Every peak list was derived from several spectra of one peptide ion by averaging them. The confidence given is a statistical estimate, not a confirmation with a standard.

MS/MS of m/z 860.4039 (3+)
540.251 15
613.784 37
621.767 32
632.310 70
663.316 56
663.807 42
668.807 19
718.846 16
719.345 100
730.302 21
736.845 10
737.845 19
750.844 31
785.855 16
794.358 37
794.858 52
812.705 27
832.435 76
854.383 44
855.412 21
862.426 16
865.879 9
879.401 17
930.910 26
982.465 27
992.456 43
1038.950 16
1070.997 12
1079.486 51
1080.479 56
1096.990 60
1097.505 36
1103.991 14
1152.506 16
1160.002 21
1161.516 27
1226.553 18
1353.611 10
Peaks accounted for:
632.31 y5
719.35 y6 +S
832.44 y7 +L
992.46 y8 +C[+57.0215]
1079.49 y9 +S
540.25 y9²⁺
1226.55 y10 +F
613.78 y10²⁺
718.85 y12²⁺ +PI
1096.99 y18²⁺
1161.52 y19²⁺ +E
1353.61 b12
750.84 b13²⁺ +F
794.36 b14²⁺ +S
930.91 b16²⁺ +C[+57.0215]L
1038.95 b18²⁺ +SE
1160.00 b20²⁺ +EL
1152.51 y19-H2O²⁺
854.38 prec-H2O³⁺
794.86 b14²⁺ isotope
1080.48 y9 isotope
1097.51 y18²⁺ isotope
Candidate: GSLEDDIFHEPIFSC[+57.0215]LSEELNK
ID confidence: confident
Close rivals: -
Mods: carbamidomethylation on C15; Share of listed intensity explained: 71%

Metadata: Sample from Zea mays. Spectra were acquired by CID fragmentation.